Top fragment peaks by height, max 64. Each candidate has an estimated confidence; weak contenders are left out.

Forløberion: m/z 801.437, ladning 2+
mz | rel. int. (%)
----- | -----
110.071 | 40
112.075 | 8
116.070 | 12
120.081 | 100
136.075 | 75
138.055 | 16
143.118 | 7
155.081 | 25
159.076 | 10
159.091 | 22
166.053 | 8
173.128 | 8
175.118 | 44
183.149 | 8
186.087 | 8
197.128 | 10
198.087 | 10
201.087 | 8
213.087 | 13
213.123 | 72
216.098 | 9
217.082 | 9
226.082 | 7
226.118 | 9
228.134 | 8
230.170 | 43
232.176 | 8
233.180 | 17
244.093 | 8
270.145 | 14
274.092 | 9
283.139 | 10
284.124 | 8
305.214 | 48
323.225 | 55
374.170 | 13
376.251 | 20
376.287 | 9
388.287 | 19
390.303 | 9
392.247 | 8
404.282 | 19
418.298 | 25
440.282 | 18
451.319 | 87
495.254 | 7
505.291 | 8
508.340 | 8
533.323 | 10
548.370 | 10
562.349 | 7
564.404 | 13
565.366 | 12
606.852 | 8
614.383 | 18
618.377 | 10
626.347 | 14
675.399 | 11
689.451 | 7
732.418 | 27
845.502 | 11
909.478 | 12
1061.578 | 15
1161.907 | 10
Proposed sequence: (tmtpro)-AELGGISELASGPP (99%)
Mods: a TMTpro tag on the N-terminus
Molecular formula: C64[13C]7H117N15[15N]2O24
Intensity explained: 20%
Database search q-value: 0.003
Measured neutral mass: 1600.859 Da
Order taken from the database: S7-E8, L9-S11
Peak labels: {"y1": 116.070, "y2": 213.123, "y3": 270.145, "tag ion": 305.214, "b1": 376.251, "b2": 505.291, "b3": 618.377, "b4": 675.399, "b5": 732.418, "b6": 845.502, "b8": 1061.578}

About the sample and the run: Source species: Homo sapiens. The protease used was trypsin. Recorded with HCD fragmentation (instrument: Orbitrap Exploris 480).